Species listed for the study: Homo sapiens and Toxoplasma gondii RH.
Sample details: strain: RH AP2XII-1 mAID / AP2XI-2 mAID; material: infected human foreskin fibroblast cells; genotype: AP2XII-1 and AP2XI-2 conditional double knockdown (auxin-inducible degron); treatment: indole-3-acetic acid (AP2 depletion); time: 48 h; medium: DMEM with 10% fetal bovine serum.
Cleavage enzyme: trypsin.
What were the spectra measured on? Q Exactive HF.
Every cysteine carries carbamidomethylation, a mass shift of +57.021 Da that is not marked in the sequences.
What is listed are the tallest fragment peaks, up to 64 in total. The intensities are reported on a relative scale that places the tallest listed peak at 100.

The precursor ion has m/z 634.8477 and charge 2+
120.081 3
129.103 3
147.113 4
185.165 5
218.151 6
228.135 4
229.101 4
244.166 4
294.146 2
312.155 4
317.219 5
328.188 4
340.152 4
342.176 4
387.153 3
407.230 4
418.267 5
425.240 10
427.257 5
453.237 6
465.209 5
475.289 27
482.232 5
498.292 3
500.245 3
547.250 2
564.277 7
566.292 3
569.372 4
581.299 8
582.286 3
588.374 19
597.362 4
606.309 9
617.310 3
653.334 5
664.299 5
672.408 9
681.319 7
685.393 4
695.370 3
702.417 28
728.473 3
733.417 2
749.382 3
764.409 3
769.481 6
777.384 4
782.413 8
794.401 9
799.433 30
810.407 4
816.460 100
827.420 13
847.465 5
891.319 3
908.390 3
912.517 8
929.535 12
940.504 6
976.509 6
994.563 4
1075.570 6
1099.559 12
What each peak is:
147.113	y1
218.151	y2
317.219	y3
418.267	y4
475.289	y5
588.374	y6
702.417	y7
816.460	y8
929.535	y9
340.152	b3
453.237	b4
681.319	b6
794.401	b7
129.103	y1-H2O
685.393	y7-NH3
799.433	y8-NH3
912.517	y9-NH3
664.299	b6-NH3
777.384	b7-NH3
312.155	a3
425.240	a4
228.135	int IN
342.176	int INN
Assignment: (-17.03)-QDLINNLGTVAK
Match confidence: 99%
Modifications: cyclisation to pyroglutamate on the N-terminus | Molecular formula: C55H93N15O19 | Calculated mass: 1267.6772 Da | Matched intensity: 61% | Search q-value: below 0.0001 | Species: Toxoplasma gondii | Order not shown by the fragments: Q1-L3